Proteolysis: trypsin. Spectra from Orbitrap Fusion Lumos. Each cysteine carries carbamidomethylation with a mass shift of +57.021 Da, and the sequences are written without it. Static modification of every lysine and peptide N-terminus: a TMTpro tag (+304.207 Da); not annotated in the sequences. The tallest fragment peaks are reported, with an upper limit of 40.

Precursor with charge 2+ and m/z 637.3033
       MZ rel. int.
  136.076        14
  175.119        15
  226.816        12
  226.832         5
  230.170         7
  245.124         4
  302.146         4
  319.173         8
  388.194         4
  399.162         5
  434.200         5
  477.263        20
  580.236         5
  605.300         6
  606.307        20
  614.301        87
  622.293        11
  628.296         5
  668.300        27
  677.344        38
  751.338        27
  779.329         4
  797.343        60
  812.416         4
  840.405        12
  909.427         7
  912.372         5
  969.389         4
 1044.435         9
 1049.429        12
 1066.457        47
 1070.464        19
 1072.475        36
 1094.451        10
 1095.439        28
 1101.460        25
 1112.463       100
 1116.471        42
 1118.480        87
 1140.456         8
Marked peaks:
- 175.119: y1 +R
- 319.173: y3 +GS
- 434.200: y4 +S(fo)
- 668.300: y6 +AY
- 797.343: y7 +E
- 912.372: y8 +D
- 477.263: b2 +GD
- 606.307: b3 +E
- 677.344: b4 +A
- 840.405: b5 +Y
- 245.124: y2-NH3
- 302.146: y3-NH3
- 580.236: y5-NH3
- 779.329: y7-H2O
- 812.416: a5
- 628.296: precursor-H2O^2
- 136.076: immonium Y
Candidate peptides:
1) GDEAYS(fo)GSR (confidence 0.90)
PTMs: formylation on S6; Intensity explained: 29%; Neutral mass: 1272.592 Da; Residues whose order the peaks leave open: G7-S8